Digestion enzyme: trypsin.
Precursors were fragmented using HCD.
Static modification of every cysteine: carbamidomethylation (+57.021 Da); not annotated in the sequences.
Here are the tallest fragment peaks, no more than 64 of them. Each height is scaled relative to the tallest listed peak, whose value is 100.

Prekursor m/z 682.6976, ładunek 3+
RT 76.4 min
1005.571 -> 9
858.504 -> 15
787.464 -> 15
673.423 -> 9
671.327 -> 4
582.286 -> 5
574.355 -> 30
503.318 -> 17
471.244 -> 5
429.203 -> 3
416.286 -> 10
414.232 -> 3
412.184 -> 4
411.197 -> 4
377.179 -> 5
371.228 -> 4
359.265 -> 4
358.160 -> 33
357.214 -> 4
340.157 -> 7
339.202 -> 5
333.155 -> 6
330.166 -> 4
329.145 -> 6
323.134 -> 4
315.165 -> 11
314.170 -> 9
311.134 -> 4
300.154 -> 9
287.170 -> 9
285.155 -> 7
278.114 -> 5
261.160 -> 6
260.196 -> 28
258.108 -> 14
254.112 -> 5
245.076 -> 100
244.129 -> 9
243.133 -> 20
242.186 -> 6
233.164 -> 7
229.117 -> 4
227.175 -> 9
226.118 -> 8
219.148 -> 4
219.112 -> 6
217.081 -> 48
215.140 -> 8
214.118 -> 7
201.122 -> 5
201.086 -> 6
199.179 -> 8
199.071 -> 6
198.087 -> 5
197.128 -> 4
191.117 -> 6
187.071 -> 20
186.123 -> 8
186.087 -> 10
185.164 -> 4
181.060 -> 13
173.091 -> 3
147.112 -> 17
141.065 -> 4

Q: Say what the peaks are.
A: 147.112 y1 +K; 260.196 y2 +L; 359.265 y3 +V; 416.286 y4 +G; 503.318 y5 +S; 574.355 y6 +A; 673.423 y7 +V; 787.464 y8 +N; 858.504 y9 +A; 1005.571 y10 +F; 245.076 b2 +DE; 358.160 b3 +L; 471.244 b4 +L; 671.327 b6 +EA; 242.186 y2-H2O; 217.081 a2; 330.166 a3; 173.091 EA-CO internal; 186.087 AN internal; 186.123 NV-CO internal; 187.071 GE internal; 191.117 FA-CO internal; 199.179 LL-CO internal; 201.086 EA internal; 214.118 NV internal; 215.140 EL-CO internal; 219.112 FA internal; 226.118 SGV-H2O internal; 227.175 LL internal; 233.164 LF-CO internal; 243.133 EL internal; 244.129 SGV internal; 258.108 AGE internal; 261.160 LF internal; 285.155 ANV internal; 300.154 GEL internal; 314.170 LEA internal; 315.165 VASG internal; 329.145 EAAG internal; 333.155 FAN internal; 357.214 SGVL internal

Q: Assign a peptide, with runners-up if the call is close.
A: DELLEAAGELFANVASGVLK - secure

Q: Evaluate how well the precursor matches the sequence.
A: That is an error of +1.4 ppm, since the calculated m/z is 682.6966.

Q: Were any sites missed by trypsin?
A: No.